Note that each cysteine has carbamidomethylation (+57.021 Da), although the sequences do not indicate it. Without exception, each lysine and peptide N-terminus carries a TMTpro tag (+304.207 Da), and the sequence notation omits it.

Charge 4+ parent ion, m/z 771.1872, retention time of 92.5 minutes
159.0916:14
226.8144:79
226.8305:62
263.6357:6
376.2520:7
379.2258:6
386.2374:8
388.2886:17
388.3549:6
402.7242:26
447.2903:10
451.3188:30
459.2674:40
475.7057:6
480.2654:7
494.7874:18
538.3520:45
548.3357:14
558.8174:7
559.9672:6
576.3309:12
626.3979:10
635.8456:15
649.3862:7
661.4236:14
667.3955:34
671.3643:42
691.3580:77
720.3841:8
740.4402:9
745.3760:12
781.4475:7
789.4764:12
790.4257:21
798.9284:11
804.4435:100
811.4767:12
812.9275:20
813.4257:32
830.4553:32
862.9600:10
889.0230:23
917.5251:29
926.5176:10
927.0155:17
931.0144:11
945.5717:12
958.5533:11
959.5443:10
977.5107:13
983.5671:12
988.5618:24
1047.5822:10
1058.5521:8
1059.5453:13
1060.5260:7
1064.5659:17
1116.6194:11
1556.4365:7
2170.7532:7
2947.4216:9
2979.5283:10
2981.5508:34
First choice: AAEDLLAQIDKLQSFYESK (confident)
Elemental formula: C121[13C]21H228N26[15N]6O42
Intensity explained: 48%
Cleavages seen: 16 of 18
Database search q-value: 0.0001
From protein: Putative serine/threonine protein phosphatase (Bd2641, Q6MJX5)
Protein positions: 350-368
Taxon: Bdellovibrio bacteriovorus
Measured neutral mass: 3080.720 Da
Peak assignments: y(1) = 451.3188; y(2) = 538.3520; y(3) = 667.3955; y(4) = 830.4553; y(6) = 1064.5659; y(10)++ = 927.0155; y(11)++ = 983.5671; y(12)++ = 1047.5822; b(1) = 376.2520; b(2) = 447.2903; b(3) = 576.3309; b(4) = 691.3580; b(5) = 804.4435; b(6) = 917.5251; b(7) = 988.5618; b(8) = 1116.6194; b(11)++ = 889.0230; b(12)++ = 945.5717; y(3)-H2O = 649.3862; y(4)-NH3 = 813.4257; y(5)-H2O++ = 480.2654; a(3) = 548.3357; internal-IDK = 661.4236; internal-QIDK = 789.4764

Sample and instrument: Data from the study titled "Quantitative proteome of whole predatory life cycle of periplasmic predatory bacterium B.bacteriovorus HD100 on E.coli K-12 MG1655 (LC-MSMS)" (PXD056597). The sample analysed here came from Bdellovibrio bacteriovorus HD100. The sample: strain: HD100 and K-12 MG1655; material: cell pellet; genotype: wild type; medium: Ca/HEPES buffer. Cleaved with trypsin. Mass spectrometer used: Orbitrap Fusion Lumos.